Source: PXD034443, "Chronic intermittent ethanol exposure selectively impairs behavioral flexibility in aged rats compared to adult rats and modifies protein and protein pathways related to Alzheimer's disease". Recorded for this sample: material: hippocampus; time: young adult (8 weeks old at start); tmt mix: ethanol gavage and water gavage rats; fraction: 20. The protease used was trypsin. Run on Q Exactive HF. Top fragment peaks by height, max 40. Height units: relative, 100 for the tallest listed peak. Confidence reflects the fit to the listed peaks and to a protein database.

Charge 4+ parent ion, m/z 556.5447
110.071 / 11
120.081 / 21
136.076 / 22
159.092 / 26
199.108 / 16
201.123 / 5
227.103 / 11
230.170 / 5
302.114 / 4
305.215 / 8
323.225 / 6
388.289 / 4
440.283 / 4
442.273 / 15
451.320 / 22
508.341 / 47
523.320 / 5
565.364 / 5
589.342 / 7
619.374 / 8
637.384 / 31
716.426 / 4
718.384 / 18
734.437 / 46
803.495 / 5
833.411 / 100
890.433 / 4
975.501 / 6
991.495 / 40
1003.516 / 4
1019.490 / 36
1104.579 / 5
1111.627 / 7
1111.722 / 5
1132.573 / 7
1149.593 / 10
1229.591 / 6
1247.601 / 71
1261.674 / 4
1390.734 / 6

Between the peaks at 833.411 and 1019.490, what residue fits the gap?
Here the gap is 186.079, a match for tryptophan (W) with its residue mass of 186.079.

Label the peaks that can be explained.
451.320: y1 +K[+304.2071], 508.341: y2 +G, 637.384: y3 +E, 734.437: y4 +P, 442.273: b1 +[+304.2071]-H, 589.342: b2 +F, 718.384: b3 +E, 833.411: b4 +D, 1019.490: b5 +W, 1132.573: b6 +I, 1247.601: b7 +D, 619.374: y3-H2O, 716.426: y4-H2O, 1229.591: b7-H2O, 991.495: a5, 1104.579: a6, 199.108: EP-CO internal, 227.103: EP internal, 302.114: DW internal, 110.071: imm(H), 120.081: imm(F), 159.092: imm(W), 305.215: cleaved tag

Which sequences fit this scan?
[+304.2071]-HFEDWIDLEPEGK[+304.2071], confident, 99%

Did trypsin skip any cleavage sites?
No, none.

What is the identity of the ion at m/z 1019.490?
That peak, m/z 1019.490, is b5: the first 5 residues (HFEDW), charge 1+.

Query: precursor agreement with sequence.
Expected m/z 556.5449; deviation -0.4 ppm.